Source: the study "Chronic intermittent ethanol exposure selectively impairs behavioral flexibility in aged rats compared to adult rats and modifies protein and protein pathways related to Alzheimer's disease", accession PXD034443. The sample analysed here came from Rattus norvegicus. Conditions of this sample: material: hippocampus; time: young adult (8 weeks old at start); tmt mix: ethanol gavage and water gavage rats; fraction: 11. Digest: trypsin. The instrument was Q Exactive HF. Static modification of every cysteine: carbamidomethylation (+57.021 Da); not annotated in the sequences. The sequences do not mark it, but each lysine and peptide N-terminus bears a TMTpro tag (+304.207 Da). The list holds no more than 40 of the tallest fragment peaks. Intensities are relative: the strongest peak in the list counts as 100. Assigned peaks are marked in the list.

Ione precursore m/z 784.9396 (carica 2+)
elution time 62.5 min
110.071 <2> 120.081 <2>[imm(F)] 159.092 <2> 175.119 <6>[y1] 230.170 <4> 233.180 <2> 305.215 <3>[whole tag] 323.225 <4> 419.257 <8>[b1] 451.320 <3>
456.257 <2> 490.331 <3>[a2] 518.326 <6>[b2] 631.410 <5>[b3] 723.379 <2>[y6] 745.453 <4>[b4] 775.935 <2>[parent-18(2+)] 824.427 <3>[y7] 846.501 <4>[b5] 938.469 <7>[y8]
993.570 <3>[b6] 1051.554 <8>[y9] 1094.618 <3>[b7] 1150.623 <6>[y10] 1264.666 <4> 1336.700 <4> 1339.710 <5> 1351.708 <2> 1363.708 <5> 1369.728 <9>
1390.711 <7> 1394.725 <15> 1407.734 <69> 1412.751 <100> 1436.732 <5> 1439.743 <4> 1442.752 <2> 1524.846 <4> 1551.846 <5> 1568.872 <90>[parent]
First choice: NVINTFTQTAR (99%)
Theoretical neutral mass: 1567.8643 Da; Matched intensity: 39%; Bonds covered: 8 of 10; Protein match: NADPH:adrenodoxin oxidoreductase, mitochondrial (Fdxr, P56522); Residues: 94-104; Species: Rattus norvegicus; Measured neutral mass: 1567.865 Da